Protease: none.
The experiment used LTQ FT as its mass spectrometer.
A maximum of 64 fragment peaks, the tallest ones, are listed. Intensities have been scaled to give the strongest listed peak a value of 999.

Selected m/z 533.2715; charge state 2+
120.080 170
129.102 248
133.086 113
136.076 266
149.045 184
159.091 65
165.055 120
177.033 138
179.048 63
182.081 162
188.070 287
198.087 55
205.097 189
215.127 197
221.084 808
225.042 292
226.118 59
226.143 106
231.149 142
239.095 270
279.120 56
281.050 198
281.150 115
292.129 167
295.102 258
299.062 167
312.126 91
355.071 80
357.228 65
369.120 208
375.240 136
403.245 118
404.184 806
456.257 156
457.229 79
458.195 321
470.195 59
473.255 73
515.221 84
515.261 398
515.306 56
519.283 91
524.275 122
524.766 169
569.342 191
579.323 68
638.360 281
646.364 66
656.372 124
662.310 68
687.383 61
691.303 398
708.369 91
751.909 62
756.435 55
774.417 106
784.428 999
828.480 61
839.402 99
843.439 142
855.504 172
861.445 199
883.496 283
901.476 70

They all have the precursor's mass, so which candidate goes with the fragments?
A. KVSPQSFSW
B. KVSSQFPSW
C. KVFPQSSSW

It is C, KVFPQSSSW. Matched b and y fragment ions: 4 for A, 4 for B and 7 for C.

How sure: 0.99
Fragment annotation: 205.097 is y1; 292.129 is y2; 691.303 is y6; 375.240 is b3; 687.383 is b6; 774.417 is b7; 861.445 is b8; 357.228 is b3-H2O; 843.439 is b8-H2O; 120.080 is F immonium; 159.091 is W immonium
Further peaks fit a co-eluting peptide: RIADISQVY, 2+, precursor 532.79. Ions: 182.081 is y1; 281.150 is y2; 456.257 is b4; 569.342 is b5; 656.372 is b6; 784.428 is b7; 883.496 is b8